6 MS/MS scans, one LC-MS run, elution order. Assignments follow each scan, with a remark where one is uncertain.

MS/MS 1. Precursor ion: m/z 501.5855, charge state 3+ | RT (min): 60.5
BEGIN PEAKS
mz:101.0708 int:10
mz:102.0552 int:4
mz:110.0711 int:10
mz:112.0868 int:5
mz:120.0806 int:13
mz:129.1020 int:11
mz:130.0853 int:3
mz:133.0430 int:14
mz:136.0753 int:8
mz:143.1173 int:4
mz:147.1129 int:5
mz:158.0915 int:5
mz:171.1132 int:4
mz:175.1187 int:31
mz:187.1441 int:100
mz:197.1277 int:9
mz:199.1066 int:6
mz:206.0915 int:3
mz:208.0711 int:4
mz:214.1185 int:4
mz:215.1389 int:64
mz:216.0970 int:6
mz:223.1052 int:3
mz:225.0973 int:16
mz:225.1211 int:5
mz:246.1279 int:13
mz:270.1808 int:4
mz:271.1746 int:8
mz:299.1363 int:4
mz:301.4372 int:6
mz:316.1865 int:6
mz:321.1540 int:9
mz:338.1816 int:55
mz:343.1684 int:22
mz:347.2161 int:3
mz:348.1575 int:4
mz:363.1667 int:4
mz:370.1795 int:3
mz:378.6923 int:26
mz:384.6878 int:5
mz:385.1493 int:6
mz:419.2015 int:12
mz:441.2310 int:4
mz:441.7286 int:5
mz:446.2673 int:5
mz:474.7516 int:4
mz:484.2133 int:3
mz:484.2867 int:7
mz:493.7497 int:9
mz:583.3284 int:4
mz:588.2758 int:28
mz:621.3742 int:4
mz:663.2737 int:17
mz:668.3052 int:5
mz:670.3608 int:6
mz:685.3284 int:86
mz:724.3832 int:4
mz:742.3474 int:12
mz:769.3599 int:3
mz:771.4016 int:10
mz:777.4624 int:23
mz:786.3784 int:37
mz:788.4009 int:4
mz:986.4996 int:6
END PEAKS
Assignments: y1 (175.1187) | y4 (446.2673) | y5 (583.3284) | y6 (670.3608) | y7 (771.4016) | y9 (986.4996) | y9++ (493.7497) | y1-NH3 (158.0915) | y2-NH3 (271.1746) | y8-H2O++ (441.2310) | y8-NH3++ (441.7286) | b2-H2O (225.1211) | b3-H2O (385.1493) | a1 (102.0552) | a2 (215.1389) | immonium Q (101.0708) | immonium H (110.0711) | immonium R-NH3 (112.0868) | immonium C(cam) (133.0430)
Assignment: ELC[+57.0215]LSQTSHASLR at M+1
ID confidence: almost certain, 99%
Explained intensity: 26%
Order not fixed by the main ion series: E1-L4, S5-Q6, A10-L12

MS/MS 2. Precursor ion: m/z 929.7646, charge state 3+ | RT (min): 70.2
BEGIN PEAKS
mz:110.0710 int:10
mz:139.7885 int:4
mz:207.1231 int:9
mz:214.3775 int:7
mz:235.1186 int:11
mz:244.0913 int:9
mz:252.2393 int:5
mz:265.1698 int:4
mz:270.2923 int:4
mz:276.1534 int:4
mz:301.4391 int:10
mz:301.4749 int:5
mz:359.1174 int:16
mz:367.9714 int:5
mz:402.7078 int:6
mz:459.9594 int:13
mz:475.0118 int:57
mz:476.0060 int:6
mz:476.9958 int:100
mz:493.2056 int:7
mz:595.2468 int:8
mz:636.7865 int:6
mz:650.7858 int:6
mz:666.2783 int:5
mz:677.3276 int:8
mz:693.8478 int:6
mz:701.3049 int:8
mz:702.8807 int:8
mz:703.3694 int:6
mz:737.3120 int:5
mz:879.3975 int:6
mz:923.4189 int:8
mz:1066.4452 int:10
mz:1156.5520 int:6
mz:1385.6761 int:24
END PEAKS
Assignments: y2 (276.1534) | y4 (493.2056) | y6 (677.3276) | y8 (879.3975) | y14 (1385.6761) | b2 (244.0913) | b3 (359.1174) | b5 (595.2468) | b6 (666.2783) | b7 (737.3120) | b10 (1066.4452) | b12++ (650.7858) | b13++ (701.3049) | y23-NH3++ (1156.5520) | prec-H2O+++ (923.4189) | immonium H (110.0710)
Assignment: DQDVHAANSQPHTPGPLAASDLAGC[+57.0215]EK at M+1
ID confidence: highly likely, 90%
Explained intensity: 34%
Order not fixed by the main ion series: D1-Q2, V4-H5, N8-Q10, P11-H12, P14-A19, S20-D21, L22-A23, G24-C25, E26-K27

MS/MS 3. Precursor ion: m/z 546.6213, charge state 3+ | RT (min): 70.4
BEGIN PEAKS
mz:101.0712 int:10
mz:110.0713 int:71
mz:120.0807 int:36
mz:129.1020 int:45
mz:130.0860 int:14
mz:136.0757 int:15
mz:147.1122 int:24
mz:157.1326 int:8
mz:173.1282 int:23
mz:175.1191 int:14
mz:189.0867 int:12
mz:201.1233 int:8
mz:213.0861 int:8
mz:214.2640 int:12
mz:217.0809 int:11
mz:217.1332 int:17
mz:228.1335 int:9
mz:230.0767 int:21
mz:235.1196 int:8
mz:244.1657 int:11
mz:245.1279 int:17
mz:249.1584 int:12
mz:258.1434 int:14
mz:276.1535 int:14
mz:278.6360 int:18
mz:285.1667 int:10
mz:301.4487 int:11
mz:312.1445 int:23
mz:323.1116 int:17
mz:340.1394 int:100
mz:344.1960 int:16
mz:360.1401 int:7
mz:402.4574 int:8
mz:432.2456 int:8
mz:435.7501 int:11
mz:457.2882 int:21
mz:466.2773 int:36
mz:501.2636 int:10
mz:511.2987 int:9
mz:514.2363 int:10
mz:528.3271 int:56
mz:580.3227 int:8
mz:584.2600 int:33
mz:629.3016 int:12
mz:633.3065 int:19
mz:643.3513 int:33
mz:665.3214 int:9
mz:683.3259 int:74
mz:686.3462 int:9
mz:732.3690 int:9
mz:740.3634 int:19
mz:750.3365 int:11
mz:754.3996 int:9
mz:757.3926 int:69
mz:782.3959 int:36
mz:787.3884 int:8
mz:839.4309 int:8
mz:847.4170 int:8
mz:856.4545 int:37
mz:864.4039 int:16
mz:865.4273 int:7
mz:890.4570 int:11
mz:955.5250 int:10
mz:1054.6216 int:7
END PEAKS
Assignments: y1 (147.1122) | y2 (244.1657) | y4 (457.2882) | y5 (528.3271) | y6 (643.3513) | y7 (757.3926) | y8 (856.4545) | y9 (955.5250) | b2 (340.1394) | b4 (584.2600) | b5 (683.3259) | b6 (782.3959) | y1-H2O (129.1020) | y1-NH3 (130.0860) | y5-NH3 (511.2987) | y7-NH3 (740.3634) | y8-NH3 (839.4309) | b5-H2O (665.3214) | a2 (312.1445) | a6 (754.3996) | internal-PF-CO (217.1332) | internal-ND (230.0767) | internal-PF (245.1279) | internal-AGR (285.1667) | internal-PFV (344.1960) | immonium H (110.0713) | immonium F (120.0807)
Assignment: HW[+15.9949]PFVVVNDAGRPK
ID confidence: about even, 50%
Not ruled out: H[+15.9949]WPFVVVNDAGRPK [less likely, 25%]; another sequence or form [less likely, 25%]

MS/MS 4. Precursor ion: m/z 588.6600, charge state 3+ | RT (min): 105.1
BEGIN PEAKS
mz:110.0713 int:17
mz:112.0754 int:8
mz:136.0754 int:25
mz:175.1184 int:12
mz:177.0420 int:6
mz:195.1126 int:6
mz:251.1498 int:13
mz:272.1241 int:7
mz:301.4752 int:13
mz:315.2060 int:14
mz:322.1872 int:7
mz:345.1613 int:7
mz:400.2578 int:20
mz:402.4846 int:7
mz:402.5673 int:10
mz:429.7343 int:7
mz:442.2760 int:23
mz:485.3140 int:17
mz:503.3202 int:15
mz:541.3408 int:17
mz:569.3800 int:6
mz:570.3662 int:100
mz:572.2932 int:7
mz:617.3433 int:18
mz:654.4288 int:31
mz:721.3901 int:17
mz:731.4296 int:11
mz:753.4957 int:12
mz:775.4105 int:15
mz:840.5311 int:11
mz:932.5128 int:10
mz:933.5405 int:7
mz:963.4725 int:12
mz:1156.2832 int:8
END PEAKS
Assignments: y1 (175.1184) | y7++ (429.7343) | b2 (251.1498) | b3 (322.1872) | immonium H (110.0713)
Assignment: LHALLEDIHANLFTR at M+1
ID confidence: highly likely, 85%
Not ruled out: another sequence or form [less likely, 15%]
Explained intensity: 11%
Order not fixed by the main ion series: L1-H2, L4-I8, H9-T14

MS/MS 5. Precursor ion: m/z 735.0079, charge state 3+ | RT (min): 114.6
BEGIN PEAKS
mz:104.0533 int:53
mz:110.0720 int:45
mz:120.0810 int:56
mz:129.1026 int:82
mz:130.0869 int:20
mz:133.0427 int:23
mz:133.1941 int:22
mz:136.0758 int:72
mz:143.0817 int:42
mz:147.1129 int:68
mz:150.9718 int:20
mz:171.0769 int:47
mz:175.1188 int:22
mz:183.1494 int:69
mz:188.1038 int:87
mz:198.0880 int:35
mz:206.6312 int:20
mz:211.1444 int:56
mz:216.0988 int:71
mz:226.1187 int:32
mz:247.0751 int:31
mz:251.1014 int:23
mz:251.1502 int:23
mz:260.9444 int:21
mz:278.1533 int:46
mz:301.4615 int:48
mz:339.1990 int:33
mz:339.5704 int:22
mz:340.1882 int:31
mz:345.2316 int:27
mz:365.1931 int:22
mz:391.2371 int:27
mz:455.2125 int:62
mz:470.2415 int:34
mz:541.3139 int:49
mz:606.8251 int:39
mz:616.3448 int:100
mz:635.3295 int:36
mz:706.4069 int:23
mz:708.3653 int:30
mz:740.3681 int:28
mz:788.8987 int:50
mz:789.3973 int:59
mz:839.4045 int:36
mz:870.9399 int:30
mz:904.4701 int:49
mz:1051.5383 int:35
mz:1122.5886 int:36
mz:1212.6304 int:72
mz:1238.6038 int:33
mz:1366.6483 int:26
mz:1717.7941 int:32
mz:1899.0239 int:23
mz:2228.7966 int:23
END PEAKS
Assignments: y1 (147.1129) | y2 (278.1533) | y3 (391.2371) | y5 (616.3448) | y7 (904.4701) | y8 (1051.5383) | y9 (1122.5886) | y11 (1366.6483) | y12++ (740.3681) | y13++ (788.8987) | b2 (216.0988) | y1-H2O (129.1026) | y1-NH3 (130.0869) | b2-H2O (198.0880) | a2 (188.1038) | internal-PLE (340.1882) | internal-PLED (455.2125) | internal-PQLM (470.2415) | immonium M (104.0533) | immonium F (120.0810) | immonium C(cam) (133.0427) | immonium Y (136.0758) | y13++ isotope (789.3973)
Assignment: NTMDYPLEDAFC[+57.0215]KPQLMK at M+2
ID confidence: almost certain, 99%
Explained intensity: 52%
Order not fixed by the main ion series: N1-T2, M3-Y5, E8-D9, C12-K13, P14-Q15

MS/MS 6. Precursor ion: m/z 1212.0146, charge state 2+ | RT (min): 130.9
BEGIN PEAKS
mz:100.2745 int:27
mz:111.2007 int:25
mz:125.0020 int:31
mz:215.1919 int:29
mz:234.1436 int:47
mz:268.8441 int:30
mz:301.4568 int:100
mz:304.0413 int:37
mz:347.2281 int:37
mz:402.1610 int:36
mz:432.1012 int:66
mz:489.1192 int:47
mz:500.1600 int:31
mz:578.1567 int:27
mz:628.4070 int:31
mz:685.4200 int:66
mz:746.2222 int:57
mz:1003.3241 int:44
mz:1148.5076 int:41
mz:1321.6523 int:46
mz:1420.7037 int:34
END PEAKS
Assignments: y2 (234.1436) | y3 (347.2281) | y6 (628.4070) | y7 (685.4200) | y12 (1321.6523) | y13 (1420.7037) | b2 (304.0413) | b3 (432.1012) | b4 (489.1192) | b6 (746.2222) | b8 (1003.3241)
Assignment: C[+39.9949]C[+57.0215]QGQEQEVC[+57.0215]FAEEGPALISK
ID confidence: highly likely, 90%
Explained intensity: 58%
Order not fixed by the main ion series: C1-C2, Q5-E6, Q7-E8, C10-E14, P16-L18, S20-K21

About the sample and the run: In terms of species, the sample is from Sus scrofa domesticus. The protein sample was treated with trypsin for digestion. Instrument used: Q Exactive HF. Fragmentation used: HCD.